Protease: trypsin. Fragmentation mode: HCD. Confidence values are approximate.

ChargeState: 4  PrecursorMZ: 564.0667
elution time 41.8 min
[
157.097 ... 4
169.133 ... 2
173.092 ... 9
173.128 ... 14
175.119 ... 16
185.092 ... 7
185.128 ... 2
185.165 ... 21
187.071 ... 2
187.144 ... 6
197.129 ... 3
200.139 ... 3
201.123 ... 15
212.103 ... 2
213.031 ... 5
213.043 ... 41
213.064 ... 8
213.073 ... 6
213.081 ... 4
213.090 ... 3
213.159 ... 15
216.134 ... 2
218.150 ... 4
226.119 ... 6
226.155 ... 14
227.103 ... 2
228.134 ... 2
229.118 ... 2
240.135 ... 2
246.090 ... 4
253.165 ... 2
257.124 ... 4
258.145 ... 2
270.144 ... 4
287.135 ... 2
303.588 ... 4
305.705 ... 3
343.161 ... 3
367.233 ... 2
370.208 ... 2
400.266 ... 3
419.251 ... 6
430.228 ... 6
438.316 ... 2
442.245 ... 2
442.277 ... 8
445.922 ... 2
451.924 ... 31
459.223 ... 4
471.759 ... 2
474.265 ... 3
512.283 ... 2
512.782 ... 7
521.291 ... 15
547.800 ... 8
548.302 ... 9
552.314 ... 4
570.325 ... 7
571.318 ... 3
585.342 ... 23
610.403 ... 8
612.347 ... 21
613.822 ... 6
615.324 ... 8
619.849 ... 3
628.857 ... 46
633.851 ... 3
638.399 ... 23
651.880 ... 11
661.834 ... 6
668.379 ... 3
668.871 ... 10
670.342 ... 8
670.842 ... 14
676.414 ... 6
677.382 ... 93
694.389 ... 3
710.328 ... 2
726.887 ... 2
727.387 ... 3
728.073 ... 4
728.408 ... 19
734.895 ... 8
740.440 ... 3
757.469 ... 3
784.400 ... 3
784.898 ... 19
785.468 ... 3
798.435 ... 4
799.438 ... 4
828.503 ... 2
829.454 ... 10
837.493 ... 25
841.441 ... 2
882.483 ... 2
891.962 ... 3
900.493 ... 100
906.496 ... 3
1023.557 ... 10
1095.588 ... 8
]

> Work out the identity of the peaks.
900.493: b(8)+
677.382: y(13)++
628.857: y(12)++
451.924: y(13)+++
638.399: b(6)+
585.342: y(11)++
175.119: y(1)+
521.291: y(10)++
1023.557: y(10)-H2O+
668.871: y(13)-NH3++
173.092: b(2)+
442.277: b(4)+
734.895: y(14)++
610.403: a(6)+
185.092: int(PS)
512.782: y(10)-NH3++
728.073: y(20)+++
157.097: int(PS-CO)
459.223: int(PVFD)
474.265: y(4)+
619.849: y(12)-H2O++
668.379: y(13)-H2O++
785.468: b(7)+
906.496: y(17)++
694.389: y(19)+++
197.129: int(PV)
571.318: y(5)+
757.469: a(7)+
169.133: int(PV-CO)
512.283: y(10)-H2O++
471.759: y(9)++
287.135: y(2)-NH3+
212.103: int(GPG)
882.483: b(8)-H2O+
216.134: int(SK)

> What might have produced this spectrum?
{"ATIRPVFDPSKVRASGPGLER": 0.99}